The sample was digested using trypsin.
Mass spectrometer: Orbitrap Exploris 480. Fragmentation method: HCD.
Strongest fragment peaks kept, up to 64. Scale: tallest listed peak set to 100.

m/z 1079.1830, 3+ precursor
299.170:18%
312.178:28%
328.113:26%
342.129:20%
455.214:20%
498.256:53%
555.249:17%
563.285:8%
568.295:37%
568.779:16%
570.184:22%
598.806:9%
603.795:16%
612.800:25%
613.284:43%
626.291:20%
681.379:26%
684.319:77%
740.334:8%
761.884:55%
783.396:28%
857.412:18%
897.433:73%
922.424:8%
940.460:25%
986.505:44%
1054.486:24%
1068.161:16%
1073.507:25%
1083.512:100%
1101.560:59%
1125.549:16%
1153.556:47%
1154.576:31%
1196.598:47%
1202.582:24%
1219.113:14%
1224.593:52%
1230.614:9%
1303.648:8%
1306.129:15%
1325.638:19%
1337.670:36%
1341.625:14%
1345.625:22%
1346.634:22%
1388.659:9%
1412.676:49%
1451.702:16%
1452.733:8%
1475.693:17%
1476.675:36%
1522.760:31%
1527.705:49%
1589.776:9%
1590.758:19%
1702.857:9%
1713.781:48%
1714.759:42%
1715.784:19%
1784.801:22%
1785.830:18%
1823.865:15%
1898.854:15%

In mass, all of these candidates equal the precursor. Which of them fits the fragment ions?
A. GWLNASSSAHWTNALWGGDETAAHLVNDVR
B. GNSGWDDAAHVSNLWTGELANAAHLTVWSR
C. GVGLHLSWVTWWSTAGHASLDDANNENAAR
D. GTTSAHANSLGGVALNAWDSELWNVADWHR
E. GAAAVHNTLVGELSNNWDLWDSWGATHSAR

D

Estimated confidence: 99%
Ions assigned:
312.178 → y2
498.256 → y3
613.284 → y4
684.319 → y5
783.396 → y6
897.433 → y7
1083.512 → y8
1196.598 → y9
598.806 → y9(2+)
1325.638 → y10
1412.676 → y11
1527.705 → y12
1713.781 → y13
1784.801 → y14
1898.854 → y15
1589.776 → y29(2+)
555.249 → b6
626.291 → b7
740.334 → b8
940.460 → b10
1054.486 → b12
1153.556 → b13
1224.593 → b14
612.800 → b14(2+)
1337.670 → b15
1451.702 → b16
1522.760 → b17
761.884 → b17(2+)
1823.865 → b19
922.424 → b10-H2O
568.779 → b13-NH3(2+)
603.795 → b14-H2O(2+)
1073.507 → parent-NH3(3+)
299.170 → int. ALN